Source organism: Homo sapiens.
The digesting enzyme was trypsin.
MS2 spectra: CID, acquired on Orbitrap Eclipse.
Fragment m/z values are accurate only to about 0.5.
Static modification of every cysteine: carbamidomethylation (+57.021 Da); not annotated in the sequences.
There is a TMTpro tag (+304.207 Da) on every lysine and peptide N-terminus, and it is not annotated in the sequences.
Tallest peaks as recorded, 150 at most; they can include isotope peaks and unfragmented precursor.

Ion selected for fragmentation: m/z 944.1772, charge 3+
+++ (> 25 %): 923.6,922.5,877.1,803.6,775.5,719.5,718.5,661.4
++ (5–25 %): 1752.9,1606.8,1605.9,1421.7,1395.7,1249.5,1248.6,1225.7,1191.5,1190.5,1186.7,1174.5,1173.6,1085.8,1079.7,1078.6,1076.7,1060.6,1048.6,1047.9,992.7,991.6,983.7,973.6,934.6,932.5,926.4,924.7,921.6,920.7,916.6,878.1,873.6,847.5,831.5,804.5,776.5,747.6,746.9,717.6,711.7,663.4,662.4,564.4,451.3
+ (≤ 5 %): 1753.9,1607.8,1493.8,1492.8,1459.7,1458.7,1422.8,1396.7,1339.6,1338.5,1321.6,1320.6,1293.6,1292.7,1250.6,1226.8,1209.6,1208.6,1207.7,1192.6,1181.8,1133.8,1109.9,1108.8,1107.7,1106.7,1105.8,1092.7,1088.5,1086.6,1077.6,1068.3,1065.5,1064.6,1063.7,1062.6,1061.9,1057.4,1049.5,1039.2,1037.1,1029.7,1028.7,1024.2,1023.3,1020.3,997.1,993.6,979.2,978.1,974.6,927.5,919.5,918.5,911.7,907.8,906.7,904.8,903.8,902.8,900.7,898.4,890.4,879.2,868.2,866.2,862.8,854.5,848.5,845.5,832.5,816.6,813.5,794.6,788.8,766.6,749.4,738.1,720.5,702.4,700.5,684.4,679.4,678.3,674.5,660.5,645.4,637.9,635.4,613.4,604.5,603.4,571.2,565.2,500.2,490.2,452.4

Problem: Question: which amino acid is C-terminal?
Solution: Lysine, written K.

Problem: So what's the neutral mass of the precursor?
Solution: The calculation (m/z − 1.00728) × 3 returns 2829.510 Da.

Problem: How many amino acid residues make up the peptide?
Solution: The peptide has 20 residues.

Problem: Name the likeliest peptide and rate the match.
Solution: {"DELLFPSWEALFSGSEGPLK": "99%"}

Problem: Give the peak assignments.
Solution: 718.5 y4 | 661.4 y3 | 803.6 b11++ | 877.1 b12++ | 922.5 b5 | 775.5 b4 | 719.5 y4 M+1 | 923.6 b5 M+1 | 746.9 b10++ | 1085.8 b17++ | 991.6 y7 | 920.7 b13++ | 451.3 y1 | 847.5 y5 | 1078.6 y8 | 1076.7 b17-H2O++ or y17-NH3++ | 1605.9 b11 | 776.5 b4 M+1 | 1606.8 b11 M+1 | 1079.7 y8 M+1 | 916.6 y6-H2O | 1060.6 y8-H2O | 1421.7 b9 | 1225.7 y9 | 934.6 y6 | 973.6 y7-H2O | 1752.9 b12 | 564.4 y2 | 848.5 y5 M+1 | 1492.8 b10 | 1753.9 b12 M+1 | 1292.7 b8 | 452.4 y1 M+1 | 700.5 y4-H2O | 1422.8 b9 M+1 | 1106.7 b7 | 1293.6 b8 M+1 | 1226.8 y9 M+1 | 1493.8 b10 M+1 | 1107.7 b7 M+1

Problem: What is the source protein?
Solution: Collagen alpha-1(XVIII) chain (COL18A1, P39060), residues 1647 to 1666.

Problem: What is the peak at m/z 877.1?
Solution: The peak at m/z 877.1 belongs to b12++, i.e. the first 12 residues (DELLFPSWEALF), charge 2+.